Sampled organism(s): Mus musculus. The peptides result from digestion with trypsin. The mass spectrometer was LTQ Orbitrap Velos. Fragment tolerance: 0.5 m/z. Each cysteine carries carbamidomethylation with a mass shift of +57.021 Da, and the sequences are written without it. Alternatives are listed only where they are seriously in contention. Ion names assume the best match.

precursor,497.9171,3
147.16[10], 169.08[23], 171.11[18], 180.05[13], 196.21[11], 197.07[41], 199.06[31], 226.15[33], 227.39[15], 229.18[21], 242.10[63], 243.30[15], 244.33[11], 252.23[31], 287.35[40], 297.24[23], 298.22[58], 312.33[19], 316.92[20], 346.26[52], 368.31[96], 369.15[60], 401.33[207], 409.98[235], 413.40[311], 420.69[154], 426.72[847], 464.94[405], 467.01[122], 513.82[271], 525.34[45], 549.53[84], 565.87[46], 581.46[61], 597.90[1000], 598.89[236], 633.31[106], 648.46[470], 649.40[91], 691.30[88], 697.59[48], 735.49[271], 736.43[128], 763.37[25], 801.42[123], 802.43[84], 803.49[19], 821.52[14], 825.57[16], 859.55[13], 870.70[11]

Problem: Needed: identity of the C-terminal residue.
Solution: Arginine (R)

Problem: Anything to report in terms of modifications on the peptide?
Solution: Yes, report oxidation on M11.

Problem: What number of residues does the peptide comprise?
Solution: Length: 14 residues.

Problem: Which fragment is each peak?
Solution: 169.08 = a2+; 197.07 = b2+; 298.22 = b3+; 346.26 = b7++; 401.33 = y7++; 426.72 = y12-H2O+++; 513.82 = y9++; 549.53 = y10++; 597.90 = y11++; 633.31 = y5+; 648.46 = y12++; 691.30 = b7+; 801.42 = y7+; 859.55 = b9+

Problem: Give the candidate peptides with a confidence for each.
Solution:
1) VPTPAPQPASM(ox)SHR	very high

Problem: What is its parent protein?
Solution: Stabilizer of axonemal microtubules 4 (Saxo4, Q148A4), residues 279 to 292.

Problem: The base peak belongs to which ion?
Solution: m/z 597.90 represents y11++, namely the last 11 residues (PAPQPASMSHR), charge 2+.

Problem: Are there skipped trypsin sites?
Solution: Missed sites: 0.